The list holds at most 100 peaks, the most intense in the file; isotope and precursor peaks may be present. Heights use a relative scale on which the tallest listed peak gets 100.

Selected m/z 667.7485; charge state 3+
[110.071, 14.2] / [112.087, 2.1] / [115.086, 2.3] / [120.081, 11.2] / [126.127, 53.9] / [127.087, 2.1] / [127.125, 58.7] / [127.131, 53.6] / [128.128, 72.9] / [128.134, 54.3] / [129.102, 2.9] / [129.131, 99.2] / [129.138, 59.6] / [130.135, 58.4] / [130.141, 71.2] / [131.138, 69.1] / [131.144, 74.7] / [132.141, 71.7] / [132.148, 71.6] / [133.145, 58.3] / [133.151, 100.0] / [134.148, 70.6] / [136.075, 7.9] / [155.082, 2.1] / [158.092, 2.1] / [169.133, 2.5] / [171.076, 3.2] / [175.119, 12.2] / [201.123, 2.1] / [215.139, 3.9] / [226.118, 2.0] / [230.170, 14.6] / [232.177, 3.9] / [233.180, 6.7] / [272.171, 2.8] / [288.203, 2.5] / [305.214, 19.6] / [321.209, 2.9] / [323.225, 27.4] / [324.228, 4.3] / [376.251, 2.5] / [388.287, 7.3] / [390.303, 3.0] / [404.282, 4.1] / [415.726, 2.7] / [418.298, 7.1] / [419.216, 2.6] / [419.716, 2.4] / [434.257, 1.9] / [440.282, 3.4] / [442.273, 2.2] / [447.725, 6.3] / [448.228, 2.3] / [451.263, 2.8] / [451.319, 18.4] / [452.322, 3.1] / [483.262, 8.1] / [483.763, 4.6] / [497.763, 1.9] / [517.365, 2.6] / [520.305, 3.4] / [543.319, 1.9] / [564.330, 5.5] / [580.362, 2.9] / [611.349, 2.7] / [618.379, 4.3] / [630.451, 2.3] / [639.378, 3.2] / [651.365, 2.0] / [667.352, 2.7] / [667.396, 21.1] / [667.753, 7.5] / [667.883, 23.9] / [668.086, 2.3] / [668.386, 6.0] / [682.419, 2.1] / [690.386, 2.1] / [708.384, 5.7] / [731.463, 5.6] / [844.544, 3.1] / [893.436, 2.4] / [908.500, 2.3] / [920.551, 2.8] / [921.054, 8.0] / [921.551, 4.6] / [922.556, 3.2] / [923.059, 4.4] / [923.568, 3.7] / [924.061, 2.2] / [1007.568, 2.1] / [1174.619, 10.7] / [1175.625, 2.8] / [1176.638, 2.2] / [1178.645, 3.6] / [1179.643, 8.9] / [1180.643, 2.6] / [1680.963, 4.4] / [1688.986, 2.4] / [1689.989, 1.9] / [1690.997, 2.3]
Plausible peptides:
- [TMTpro]-IVLVDNK[TMTpro]C[Carbamidomethyl]K[TMTpro] | probable, 90%
Chemical formula: C71[13C]21H160N16[15N]6O23S; Backbone bonds with an ion: 6 of 8; From protein: Immunoglobulin J chain (JCHAIN, P01591); Position in protein: 28-36
Marked peaks:
* 133.151 = reporter
* 129.131 = reporter
* 131.144 = reporter
* 128.128 = reporter
* 132.141 = reporter
* 132.148 = reporter
* 130.141 = reporter
* 134.148 = reporter
* 131.138 = reporter
* 129.138 = reporter
* 127.125 = reporter
* 130.135 = reporter
* 133.145 = reporter
* 128.134 = reporter
* 126.127 = reporter
* 127.131 = reporter
* 305.214 = tag ion
* 451.319 = y1
* 667.753 = p^3
* 418.298 = b1
* 452.322 = y1 isotope
* 844.544 = b5
* 390.303 = a1
* 611.349 = y2
* 517.365 = b2
* 630.451 = b3
* 668.086 = p^3 isotope

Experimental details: Sample species: Homo sapiens. Peptides were produced with trypsin as the protease. The fragmentation method was HCD, and the measurements were made on Orbitrap Exploris 480.